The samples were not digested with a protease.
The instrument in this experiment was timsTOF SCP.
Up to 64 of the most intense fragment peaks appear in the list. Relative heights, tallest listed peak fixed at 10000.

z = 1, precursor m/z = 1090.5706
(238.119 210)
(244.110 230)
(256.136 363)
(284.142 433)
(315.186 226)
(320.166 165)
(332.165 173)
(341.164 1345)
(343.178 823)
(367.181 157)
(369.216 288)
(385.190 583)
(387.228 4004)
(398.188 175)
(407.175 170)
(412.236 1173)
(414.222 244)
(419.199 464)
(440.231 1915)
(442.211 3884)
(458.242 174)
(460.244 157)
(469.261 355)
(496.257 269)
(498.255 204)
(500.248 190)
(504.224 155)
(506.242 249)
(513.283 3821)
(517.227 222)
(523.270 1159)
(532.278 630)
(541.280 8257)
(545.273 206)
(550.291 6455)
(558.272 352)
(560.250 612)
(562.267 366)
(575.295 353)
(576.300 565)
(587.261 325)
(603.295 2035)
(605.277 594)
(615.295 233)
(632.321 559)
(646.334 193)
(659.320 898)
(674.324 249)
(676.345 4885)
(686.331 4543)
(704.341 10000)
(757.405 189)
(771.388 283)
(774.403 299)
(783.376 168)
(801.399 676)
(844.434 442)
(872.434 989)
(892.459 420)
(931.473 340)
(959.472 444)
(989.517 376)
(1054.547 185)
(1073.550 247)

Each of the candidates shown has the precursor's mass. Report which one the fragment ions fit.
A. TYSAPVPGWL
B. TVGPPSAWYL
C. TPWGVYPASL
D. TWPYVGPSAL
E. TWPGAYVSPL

Chosen: C (TPWGVYPASL).

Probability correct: 99%
Assigned peaks: {"238.119": "int(PAS-H2O)", "244.110": "int(WG)", "256.136": "int(PAS)", "284.142": "int(PW)", "320.166": "int(GVY)", "332.165": "int(YPA)", "341.164": "int(PWG)", "343.178": "int(WGV)", "369.216": "y(4)-H2O", "385.190": "b(3)", "387.228": "y(4)", "414.222": "a(4)", "419.199": "int(YPAS)", "440.231": "int(PWGV)", "442.211": "b(4)", "506.242": "int(WGVY)", "513.283": "a(5)", "523.270": "b(5)-H2O", "532.278": "y(5)-H2O", "541.280": "b(5)", "550.291": "y(5)", "603.295": "int(PWGVY)", "676.345": "a(6)", "686.331": "b(6)-H2O", "704.341": "b(6)", "801.399": "b(7)", "844.434": "a(8)", "872.434": "b(8)", "892.459": "y(8)", "931.473": "a(9)", "959.472": "b(9)", "989.517": "y(9)"}